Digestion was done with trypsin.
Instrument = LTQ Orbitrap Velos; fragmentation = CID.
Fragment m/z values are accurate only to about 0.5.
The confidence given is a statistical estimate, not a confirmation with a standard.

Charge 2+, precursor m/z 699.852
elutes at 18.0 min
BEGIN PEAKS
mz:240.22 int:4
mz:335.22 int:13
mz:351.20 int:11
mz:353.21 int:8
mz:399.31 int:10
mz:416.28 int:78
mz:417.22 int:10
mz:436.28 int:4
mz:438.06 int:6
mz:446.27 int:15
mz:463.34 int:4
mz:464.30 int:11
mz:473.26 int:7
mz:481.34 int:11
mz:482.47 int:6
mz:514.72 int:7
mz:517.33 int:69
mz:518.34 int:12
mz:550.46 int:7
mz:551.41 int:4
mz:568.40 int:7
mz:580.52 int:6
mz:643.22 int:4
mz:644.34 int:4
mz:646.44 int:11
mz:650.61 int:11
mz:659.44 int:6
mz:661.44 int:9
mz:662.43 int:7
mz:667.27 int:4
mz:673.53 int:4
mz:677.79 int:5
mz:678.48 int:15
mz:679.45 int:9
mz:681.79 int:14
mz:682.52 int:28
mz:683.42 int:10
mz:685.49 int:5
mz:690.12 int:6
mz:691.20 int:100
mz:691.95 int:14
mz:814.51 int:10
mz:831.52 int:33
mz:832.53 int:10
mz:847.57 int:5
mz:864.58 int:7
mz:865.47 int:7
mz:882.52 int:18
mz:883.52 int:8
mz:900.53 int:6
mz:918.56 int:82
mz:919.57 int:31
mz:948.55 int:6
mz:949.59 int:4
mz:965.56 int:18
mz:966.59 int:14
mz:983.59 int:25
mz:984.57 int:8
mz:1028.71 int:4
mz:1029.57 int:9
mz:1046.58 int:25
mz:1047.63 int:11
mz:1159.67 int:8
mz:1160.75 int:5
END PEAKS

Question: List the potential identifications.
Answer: [-17.0265]-QKLQSQGETPGSR (confident)

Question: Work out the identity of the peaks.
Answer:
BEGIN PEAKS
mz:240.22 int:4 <b2>
mz:335.22 int:13 <b3-H2O>
mz:351.20 int:11 <unknown>
mz:353.21 int:8 <b3>
mz:399.31 int:10 <y4-NH3>
mz:416.28 int:78 <y4>
mz:417.22 int:10 <y4 13C>
mz:436.28 int:4 <unknown>
mz:438.06 int:6 <unknown>
mz:446.27 int:15 <unknown>
mz:463.34 int:4 <b4-H2O>
mz:464.30 int:11 <b4-NH3>
mz:473.26 int:7 <unknown>
mz:481.34 int:11 <b4>
mz:482.47 int:6 <unknown>
mz:514.72 int:7 <unknown>
mz:517.33 int:69 <y5>
mz:518.34 int:12 <y5 13C>
mz:550.46 int:7 <b5-H2O>
mz:551.41 int:4 <unknown>
mz:568.40 int:7 <b5>
mz:580.52 int:6 <y11^2+>
mz:643.22 int:4 <unknown>
mz:644.34 int:4 <unknown>
mz:646.44 int:11 <y6>
mz:650.61 int:11 <unknown>
mz:659.44 int:6 <unknown>
mz:661.44 int:9 <unknown>
mz:662.43 int:7 <unknown>
mz:667.27 int:4 <unknown>
mz:673.53 int:4 <unknown>
mz:677.79 int:5 <unknown>
mz:678.48 int:15 <b6-H2O>
mz:679.45 int:9 <unknown>
mz:681.79 int:14 <unknown>
mz:682.52 int:28 <unknown>
mz:683.42 int:10 <unknown>
mz:685.49 int:5 <y7-H2O>
mz:690.12 int:6 <unknown>
mz:691.20 int:100 <p-H2O^2+>
mz:691.95 int:14 <unknown>
mz:814.51 int:10 <y8-NH3>
mz:831.52 int:33 <y8>
mz:832.53 int:10 <y8 13C>
mz:847.57 int:5 <unknown>
mz:864.58 int:7 <b8-H2O>
mz:865.47 int:7 <unknown>
mz:882.52 int:18 <b8>
mz:883.52 int:8 <b8 13C>
mz:900.53 int:6 <y9-H2O>
mz:918.56 int:82 <y9>
mz:919.57 int:31 <y9 13C>
mz:948.55 int:6 <unknown>
mz:949.59 int:4 <unknown>
mz:965.56 int:18 <b9-H2O>
mz:966.59 int:14 <b9-H2O 13C>
mz:983.59 int:25 <b9>
mz:984.57 int:8 <b9 13C>
mz:1028.71 int:4 <unknown>
mz:1029.57 int:9 <y10-NH3>
mz:1046.58 int:25 <y10>
mz:1047.63 int:11 <y10 13C>
mz:1159.67 int:8 <y11>
mz:1160.75 int:5 <y11 13C>
END PEAKS

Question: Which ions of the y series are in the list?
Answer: y4, y5, y6, y8, y9, y10 and y11.

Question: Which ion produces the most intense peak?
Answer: Ion: p-H2O^2+. m/z: 691.20. Corresponds to the whole peptide after loss of water.

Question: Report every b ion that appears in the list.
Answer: b2, b3, b4, b5, b8 and b9.

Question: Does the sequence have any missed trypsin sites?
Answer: 1; cleavage was missed after K2.